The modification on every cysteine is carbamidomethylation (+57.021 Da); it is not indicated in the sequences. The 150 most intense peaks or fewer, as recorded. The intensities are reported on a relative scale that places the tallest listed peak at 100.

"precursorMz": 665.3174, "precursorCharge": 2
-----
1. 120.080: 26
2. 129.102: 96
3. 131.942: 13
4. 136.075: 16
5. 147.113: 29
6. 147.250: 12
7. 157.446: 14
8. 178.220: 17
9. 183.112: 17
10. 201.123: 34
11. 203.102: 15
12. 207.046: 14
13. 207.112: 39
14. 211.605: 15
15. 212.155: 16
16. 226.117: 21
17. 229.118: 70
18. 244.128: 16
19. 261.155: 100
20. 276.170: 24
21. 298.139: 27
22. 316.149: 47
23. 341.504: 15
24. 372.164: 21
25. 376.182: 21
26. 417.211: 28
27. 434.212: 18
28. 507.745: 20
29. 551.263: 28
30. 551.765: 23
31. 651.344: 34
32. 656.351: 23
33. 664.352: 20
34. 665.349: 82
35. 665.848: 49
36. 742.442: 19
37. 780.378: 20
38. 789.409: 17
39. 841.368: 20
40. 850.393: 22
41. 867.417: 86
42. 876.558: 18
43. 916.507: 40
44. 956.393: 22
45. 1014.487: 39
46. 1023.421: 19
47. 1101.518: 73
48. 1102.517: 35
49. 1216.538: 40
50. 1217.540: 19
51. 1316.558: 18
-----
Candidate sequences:
1. IDSFSEFKDNK | confident
Precursor error: -3.5 ppm; Intensity explained: 59%; Backbone bonds with an ion: 8 of 10; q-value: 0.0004; Organism: Flavobacterium johnsoniae; Precursor neutral mass: 1328.620 Da; Termini: one end was not made by the enzyme; Residues whose order the peaks leave open: S5-E6, F7-K8
Ion assignments: immonium F (120.080), y1-H2O (129.102), y1 (147.113), a2 (201.123), b2 (229.118), y2-NH3 (244.128), y2 (261.155), FK internal (276.170), b3-H2O (298.139), b3 (316.149), y3 (376.182), y7++ (434.212), y8++ (507.745), y9++ (551.263), y9++ iso1 (551.765), y5 (651.344), y7-NH3 (850.393), y7 (867.417), y8 (1014.487), y9 (1101.518), y9 iso1 (1102.517), y10 (1216.538), y10 iso1 (1217.540)

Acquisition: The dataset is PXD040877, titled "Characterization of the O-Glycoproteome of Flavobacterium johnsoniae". The sample under study is from Flavobacterium johnsoniae UW101. Conditions of this sample: strain: UW101; extract: SDS-PAGE gel bands, trypsin digest. Proteins were digested with trypsin. The instrument was Orbitrap Fusion Lumos.